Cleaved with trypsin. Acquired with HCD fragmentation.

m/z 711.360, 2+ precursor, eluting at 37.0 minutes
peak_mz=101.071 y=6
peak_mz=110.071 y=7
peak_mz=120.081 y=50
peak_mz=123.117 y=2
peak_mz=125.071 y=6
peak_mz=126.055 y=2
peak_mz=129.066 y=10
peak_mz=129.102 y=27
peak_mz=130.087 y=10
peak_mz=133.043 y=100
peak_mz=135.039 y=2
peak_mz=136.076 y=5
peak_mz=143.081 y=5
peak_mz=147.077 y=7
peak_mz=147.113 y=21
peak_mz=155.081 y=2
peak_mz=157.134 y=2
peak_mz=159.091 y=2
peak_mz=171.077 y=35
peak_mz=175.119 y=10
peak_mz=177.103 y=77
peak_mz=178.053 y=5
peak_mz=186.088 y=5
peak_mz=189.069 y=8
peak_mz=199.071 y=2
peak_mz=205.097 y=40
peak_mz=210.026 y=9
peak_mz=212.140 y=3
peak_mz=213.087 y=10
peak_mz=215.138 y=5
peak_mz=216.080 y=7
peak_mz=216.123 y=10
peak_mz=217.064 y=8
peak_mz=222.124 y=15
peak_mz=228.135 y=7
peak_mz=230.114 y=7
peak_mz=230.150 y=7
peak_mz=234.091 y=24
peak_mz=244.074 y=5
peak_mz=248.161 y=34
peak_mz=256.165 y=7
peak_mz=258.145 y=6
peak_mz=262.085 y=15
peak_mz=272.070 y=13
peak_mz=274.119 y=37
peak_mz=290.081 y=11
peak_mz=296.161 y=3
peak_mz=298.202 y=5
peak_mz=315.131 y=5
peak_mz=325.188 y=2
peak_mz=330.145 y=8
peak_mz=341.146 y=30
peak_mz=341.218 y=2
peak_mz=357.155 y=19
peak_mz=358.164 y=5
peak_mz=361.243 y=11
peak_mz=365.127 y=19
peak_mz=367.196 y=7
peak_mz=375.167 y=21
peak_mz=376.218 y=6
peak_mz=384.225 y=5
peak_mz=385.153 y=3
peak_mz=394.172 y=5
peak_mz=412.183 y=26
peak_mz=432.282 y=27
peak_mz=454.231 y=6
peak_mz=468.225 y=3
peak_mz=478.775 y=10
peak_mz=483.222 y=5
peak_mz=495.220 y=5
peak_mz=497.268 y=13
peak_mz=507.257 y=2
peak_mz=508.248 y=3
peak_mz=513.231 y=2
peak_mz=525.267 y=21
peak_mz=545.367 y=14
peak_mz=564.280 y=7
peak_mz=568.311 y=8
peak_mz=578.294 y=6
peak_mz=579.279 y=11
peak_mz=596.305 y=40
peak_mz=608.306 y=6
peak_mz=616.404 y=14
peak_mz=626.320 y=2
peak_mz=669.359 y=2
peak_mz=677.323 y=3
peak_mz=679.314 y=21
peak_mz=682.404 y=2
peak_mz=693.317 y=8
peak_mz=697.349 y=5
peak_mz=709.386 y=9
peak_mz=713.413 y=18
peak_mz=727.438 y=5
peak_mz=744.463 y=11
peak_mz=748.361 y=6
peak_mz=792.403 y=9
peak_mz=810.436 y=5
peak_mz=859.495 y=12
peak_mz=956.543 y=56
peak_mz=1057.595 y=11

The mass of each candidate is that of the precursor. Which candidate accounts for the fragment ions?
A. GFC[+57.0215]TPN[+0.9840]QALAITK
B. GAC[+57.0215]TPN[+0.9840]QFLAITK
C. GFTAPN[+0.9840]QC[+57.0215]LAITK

A, that is, GFC[+57.0215]TPN[+0.9840]QALAITK. Per candidate, the matched b and y ions number 13 for A, 6 for B and 6 for C.

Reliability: 0.98
Peak annotations: 147.113 y1+ | 248.161 y2+ | 361.243 y3+ | 432.282 y4+ | 545.367 y5+ | 616.404 y6+ | 744.463 y7+ | 859.495 y8+ | 956.543 y9+ | 478.775 y9++ | 1057.595 y10+ | 205.097 b2+ | 365.127 b3+ | 129.102 y1-H2O+ | 130.087 y1-NH3+ | 230.150 y2-H2O+ | 727.438 y7-NH3+ | 177.103 a2+ | 256.165 internal ALA | 315.131 internal N[+0.9840]QA | 341.146 internal PN[+0.9840]Q | 384.225 internal QALA | 412.183 internal PN[+0.9840]QA | 525.267 internal PN[+0.9840]QAL | 596.305 internal PN[+0.9840]QALA | 101.071 Q immonium | 120.081 F immonium | 133.043 C(cam) immonium